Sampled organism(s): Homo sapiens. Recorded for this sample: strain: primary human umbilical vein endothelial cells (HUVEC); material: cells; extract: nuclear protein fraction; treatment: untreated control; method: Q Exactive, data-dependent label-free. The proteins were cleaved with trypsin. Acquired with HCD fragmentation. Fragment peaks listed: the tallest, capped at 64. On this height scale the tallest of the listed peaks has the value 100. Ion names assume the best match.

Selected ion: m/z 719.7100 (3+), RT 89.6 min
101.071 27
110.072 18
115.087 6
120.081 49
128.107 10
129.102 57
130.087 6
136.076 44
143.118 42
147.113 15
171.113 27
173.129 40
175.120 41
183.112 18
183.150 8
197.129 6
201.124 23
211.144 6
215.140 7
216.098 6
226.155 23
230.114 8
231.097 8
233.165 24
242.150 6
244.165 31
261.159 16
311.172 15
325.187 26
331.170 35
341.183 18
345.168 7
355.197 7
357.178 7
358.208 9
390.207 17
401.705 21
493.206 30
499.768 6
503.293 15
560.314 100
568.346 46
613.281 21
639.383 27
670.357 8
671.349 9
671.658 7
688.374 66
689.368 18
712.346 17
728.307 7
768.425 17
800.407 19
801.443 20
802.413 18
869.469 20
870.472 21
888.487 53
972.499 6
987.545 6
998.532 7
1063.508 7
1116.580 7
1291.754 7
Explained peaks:
175.12	y1 +R
390.21	y3 +NT
503.29	y4 +I
560.31	y5 +G
688.37	y6 +Q
801.44	y7 +L
888.49	y8 +S
987.55	y9 +V
1116.58	y10 +E
800.41	y14²⁺
201.12	b2 +VT
670.36	y6-H2O
671.35	y6-NH3
870.47	y8-H2O
183.11	b2-H2O
311.17	b3-H2O
173.13	a2
341.18	int. DPK
355.20	int. PKE
357.18	int. QLD
613.28	int. PKEEE
712.35	int. PKEEEV
101.07	immonium Q
First choice: VTQLDPKEEEVSLQGINTR via the M+1 peak
Match confidence: fairly high
Modifications: none
Formula: C91H154N26O34
Calculated mass: 2155.1121 Da
Intensity explained: 44%
Species: Homo sapiens
Precursor neutral mass: 2156.108 Da (M+1 peak)
Stretches of unproven order: V1-T2, Q3-D5, P6-E9, N17-T18